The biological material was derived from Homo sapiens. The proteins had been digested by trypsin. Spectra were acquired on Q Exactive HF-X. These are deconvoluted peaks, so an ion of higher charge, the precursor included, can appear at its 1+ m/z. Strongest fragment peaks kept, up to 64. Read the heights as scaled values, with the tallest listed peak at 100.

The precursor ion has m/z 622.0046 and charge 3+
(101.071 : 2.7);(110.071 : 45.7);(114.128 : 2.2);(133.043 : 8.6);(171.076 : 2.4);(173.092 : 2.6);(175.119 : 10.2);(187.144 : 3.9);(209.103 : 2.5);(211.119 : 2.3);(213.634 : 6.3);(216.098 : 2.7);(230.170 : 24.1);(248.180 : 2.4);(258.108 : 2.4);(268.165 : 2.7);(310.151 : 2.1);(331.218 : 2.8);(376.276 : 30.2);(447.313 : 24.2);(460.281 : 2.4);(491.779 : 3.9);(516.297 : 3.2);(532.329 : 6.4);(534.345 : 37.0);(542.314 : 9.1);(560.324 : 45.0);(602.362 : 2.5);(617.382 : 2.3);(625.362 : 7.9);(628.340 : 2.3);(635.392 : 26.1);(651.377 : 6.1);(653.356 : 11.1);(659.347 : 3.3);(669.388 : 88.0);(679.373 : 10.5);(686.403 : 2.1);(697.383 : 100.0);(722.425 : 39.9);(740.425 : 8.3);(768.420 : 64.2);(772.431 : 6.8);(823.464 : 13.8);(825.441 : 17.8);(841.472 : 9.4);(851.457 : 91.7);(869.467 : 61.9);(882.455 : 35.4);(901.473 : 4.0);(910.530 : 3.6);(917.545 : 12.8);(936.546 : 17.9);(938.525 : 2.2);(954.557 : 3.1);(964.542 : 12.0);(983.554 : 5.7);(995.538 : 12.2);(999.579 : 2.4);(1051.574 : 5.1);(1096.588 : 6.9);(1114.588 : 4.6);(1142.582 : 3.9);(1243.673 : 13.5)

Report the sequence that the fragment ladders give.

A neutral mass of 1862.992 Da follows from the precursor at m/z 622.0046 with charge 3+.

The y-ion series, read from the C-terminus, with a start of 19.018 (water plus a proton):
y1 376.276: +357.258 = K(+229.16)
y2 447.313: +71.037 = A
y3 534.345: +87.032 = S
y4 635.392: +101.047 = T
y5 722.425: +87.033 = S
y6 882.455: +160.030 = C(+57.02)
y7 995.538: +113.083 = L/I
y8 1096.588: +101.050 = T
From the last y ion up to MH+: 767.41 = an open gap

Reading from the N-terminal end, the b series starts at a proton (1.007):
b1 331.218: +330.211 = T with the terminal +229.16
b3 560.324: +229.106 = a mass that would fit Q + T
b4 697.383: +137.059 = H
b5 768.420: +71.037 = A
b6 869.467: +101.047 = T
b8 1142.582: +273.115 = a mass that would fit C(+57.02) + L/I, or S + W

These steps get as far as (tmt)-T{229.106}HATLC(cam)STSAK(tmt), leaving the gaps open. Each L may be isoleucine.

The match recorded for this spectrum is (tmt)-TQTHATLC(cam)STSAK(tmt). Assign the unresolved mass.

- QT: calculated 229.106, observed 229.106
Its calculated mass is 1862.993 Da, and the precursor gives 1862.992.

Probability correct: 99%
Matched peaks:
697.383: b4
851.457: b6-H2O
669.388: a4
768.420: b5
869.467: b6
110.071: H immonium
560.324: b3
722.425: y5
534.345: y3
882.455: y6
376.276: y1
635.392: y4
447.313: y2
230.170: intact tag
995.538: y7
964.542: b7-H2O
679.373: b4-H2O
841.472: a6
542.314: b3-H2O
133.043: C(cam) immonium
740.425: a5
1096.588: y8
532.329: a3
1114.588: a8
1142.582: b8
491.779: b7^2+
331.218: b1
101.071: Q immonium
173.092: int(AT)
209.103: int(HA)
617.382: y4-H2O
310.151: int(THA)